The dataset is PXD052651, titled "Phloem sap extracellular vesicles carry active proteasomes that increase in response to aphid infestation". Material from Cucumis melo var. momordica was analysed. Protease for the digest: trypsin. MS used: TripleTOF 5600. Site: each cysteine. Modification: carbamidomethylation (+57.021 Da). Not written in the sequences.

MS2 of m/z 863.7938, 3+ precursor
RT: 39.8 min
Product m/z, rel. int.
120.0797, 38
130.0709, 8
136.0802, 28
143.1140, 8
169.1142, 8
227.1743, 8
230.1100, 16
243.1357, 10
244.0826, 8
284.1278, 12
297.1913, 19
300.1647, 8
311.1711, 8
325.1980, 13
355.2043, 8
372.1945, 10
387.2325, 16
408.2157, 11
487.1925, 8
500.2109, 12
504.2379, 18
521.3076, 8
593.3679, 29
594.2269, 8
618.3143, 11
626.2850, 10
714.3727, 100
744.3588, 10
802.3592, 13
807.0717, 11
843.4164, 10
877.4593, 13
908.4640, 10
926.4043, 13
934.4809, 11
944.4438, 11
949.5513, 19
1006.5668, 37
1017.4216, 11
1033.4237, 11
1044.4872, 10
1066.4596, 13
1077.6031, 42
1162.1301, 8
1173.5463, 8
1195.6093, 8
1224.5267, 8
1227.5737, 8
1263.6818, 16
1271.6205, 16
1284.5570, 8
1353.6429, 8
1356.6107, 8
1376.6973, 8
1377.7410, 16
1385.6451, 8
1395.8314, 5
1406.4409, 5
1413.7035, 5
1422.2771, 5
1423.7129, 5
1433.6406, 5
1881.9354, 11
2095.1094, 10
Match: GLPAGVTLGSCTVLDAAGDGALPVLHK
Estimated probability: 60%
Neutral mass: 2588.360 Da
Ions assigned: 593.3679 [y5]; 297.1913 [y5(2+)]; 949.5513 [y9]; 1006.5668 [y10]; 1077.6031 [y11]; 1263.6818 [y13]; 2095.1094 [y21]; 1195.6093 [b13-18]; 1423.7129 [b15-18]